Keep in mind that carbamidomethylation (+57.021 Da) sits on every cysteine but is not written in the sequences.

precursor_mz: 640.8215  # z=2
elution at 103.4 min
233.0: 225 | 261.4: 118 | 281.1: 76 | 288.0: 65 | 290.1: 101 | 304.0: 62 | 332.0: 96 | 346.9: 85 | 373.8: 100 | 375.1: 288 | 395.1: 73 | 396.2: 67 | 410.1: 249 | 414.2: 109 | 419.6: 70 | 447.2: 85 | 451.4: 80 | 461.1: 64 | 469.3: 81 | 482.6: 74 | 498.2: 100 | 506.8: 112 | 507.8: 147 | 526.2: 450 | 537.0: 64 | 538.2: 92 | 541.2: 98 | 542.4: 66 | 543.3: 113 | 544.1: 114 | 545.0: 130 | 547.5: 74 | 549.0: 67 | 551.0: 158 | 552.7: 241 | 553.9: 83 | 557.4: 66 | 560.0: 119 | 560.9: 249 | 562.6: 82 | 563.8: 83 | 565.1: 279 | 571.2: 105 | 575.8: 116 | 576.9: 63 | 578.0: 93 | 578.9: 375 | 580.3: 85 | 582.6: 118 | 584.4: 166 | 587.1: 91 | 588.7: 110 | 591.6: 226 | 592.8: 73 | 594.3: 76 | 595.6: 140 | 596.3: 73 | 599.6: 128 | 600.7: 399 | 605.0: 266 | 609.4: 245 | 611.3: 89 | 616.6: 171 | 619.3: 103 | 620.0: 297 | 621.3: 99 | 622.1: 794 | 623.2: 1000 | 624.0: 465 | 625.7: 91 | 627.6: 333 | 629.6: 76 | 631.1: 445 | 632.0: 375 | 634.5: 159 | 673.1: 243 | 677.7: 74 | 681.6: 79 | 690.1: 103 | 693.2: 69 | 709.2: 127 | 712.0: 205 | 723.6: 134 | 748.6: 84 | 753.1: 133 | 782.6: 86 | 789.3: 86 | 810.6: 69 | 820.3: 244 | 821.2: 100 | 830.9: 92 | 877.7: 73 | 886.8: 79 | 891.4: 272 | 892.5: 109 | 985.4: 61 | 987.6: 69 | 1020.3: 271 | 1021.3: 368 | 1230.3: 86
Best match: LFEAFFMTFK (prob. 90%)
Chemical formula: C65H89N11O14S
Mass error: -2.1 ppm
Intensity explained: 14%
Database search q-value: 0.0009
Protein match: Uncharacterized protein (PMACD_LOCUS1105, A0A821LY15)
Protein positions: 181-190
Precursor neutral mass: 1279.628 Da
Order not shown by the fragments: T8-K10
Peak annotations: 233.0 = a2 | 395.1 = y3 | 461.1 = b4 | 526.2 = y4 | 584.4 = y9++ | 673.1 = y5 | 820.3 = y6 | 821.2 = y6 iso1 | 891.4 = y7 | 892.5 = y7 iso1 | 1020.3 = y8

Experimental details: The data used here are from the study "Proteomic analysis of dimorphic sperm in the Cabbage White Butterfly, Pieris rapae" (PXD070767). The sample derives from Pieris rapae rapae. Conditions of this sample: health: wild-caught adult male. The protein sample was treated with trypsin for digestion. The mass spectrometer used was Orbitrap Fusion Lumos, with CID as the fragmentation method. Expect fragment mass errors of up to 0.5 m/z.